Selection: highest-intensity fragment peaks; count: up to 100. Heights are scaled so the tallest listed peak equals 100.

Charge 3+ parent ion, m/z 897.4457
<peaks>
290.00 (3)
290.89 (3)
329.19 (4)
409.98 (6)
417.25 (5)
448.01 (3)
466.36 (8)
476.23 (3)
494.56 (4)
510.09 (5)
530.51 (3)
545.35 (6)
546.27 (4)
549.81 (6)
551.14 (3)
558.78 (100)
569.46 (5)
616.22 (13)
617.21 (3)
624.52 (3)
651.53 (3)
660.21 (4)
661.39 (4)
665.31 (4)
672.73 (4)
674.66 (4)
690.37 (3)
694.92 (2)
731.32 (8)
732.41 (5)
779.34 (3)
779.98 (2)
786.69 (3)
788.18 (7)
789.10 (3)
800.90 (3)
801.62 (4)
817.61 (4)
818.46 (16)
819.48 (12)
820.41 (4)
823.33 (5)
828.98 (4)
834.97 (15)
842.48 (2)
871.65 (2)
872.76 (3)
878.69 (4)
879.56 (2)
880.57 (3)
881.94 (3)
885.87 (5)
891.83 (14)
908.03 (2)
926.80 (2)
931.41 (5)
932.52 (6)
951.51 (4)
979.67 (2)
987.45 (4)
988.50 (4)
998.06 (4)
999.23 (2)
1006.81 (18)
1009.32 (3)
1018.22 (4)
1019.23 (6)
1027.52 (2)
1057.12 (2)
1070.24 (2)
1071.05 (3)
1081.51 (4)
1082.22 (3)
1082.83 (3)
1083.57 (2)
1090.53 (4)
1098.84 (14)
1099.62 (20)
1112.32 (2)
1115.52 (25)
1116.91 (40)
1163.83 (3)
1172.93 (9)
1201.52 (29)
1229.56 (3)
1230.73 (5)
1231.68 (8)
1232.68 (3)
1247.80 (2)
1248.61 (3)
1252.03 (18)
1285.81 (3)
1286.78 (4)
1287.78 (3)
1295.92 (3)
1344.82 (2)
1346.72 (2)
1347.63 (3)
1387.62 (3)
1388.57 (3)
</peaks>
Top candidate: GMTGFGQPRWEVLDPSISWQN[Deamidated]RK
Estimated confidence: tentative, 45%
Not ruled out: GMTGFGQPRWEVLDPSISWQ[Deamidated]NRK (speculative, 35%)
Same sequence; the site is what is uncertain.
Ion assignments (best match):
819.48: y6
558.78: y9(2+) +PSI
1231.68: y10 +D
1344.82: y11 +L
1006.81: y16(2+)
1172.93: y19(2+) +FGQ
1201.52: y20(2+) +G
1252.03: y21(2+) +T
834.97: y21(3+)
1346.72: b12
329.19: b4-H2O
616.22: y10(2+) or b11-NH3(2+)
891.83: parent-H2O(3+)
820.41: y6+i
1232.68: y10+i

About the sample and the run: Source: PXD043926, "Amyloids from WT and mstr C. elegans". Source species: Caenorhabditis elegans. Recorded for this sample: strain: N2; genotype: wild type; material: whole worms; time: young adult; extract: amyloid enrichment (water-recovered, NaCl-precipitated insoluble fraction). The enzyme used for digestion was trypsin. These are HCD spectra acquired on Orbitrap Fusion Lumos. MS2 resolution: low (0.5 m/z tolerance).